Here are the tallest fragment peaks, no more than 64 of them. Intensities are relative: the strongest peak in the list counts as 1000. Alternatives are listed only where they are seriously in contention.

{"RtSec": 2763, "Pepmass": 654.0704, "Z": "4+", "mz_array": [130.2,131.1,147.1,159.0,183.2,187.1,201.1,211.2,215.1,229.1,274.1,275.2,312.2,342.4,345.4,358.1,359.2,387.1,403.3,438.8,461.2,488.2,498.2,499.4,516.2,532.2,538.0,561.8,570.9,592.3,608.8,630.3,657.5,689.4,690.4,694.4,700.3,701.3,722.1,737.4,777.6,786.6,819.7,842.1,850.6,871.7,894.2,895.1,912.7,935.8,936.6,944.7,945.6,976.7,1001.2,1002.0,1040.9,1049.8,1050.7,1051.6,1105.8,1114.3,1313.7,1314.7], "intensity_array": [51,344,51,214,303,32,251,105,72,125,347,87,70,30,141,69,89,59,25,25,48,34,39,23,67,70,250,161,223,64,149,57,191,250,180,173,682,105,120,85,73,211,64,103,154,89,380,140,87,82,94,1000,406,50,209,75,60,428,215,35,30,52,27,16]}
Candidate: SADLEPITSQEEPVRYHEAWQK, probability 99%
PTMs: none | Elemental formula: C115H173N31O39 | Monoisotopic mass: 2612.2507 Da | Precursor mass error: +0.7 ppm | Intensity explained: 52% | Taxon: Homo sapiens | Neutral mass: 2612.252 Da | Residues whose order the peaks leave open: S1-D3, V14-E18, W20-Q21
What each peak is:
130.2 → y1-NH3
131.1 → a2
147.1 → y1
274.1 → b3
359.2 → a4
387.1 → b4
461.2 → y3
488.2 → a5
498.2 → b5-H2O
516.2 → b5
532.2 → y4
608.8 → y9²⁺
630.3 → y15³⁺
657.5 → y10²⁺
700.3 → y17³⁺
722.1 → y11²⁺
777.6 → y12-H2O²⁺
786.6 → y12²⁺
850.6 → y13²⁺
894.2 → y14²⁺
944.7 → y15²⁺
1001.2 → y16²⁺
1049.8 → y17²⁺
1114.3 → y18²⁺
1313.7 → y10
1314.7 → y10 13C

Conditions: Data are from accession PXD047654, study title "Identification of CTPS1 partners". The sample was prepared from Homo sapiens. Experimental condition: strain: HEK293T; material: cells; extract: GFP-Trap immunoprecipitate, on-bead tryptic digest. Cleaved with trypsin. The mass spectrometer used was Orbitrap Fusion, with HCD as the fragmentation method. Fragment m/z values are accurate only to about 0.5.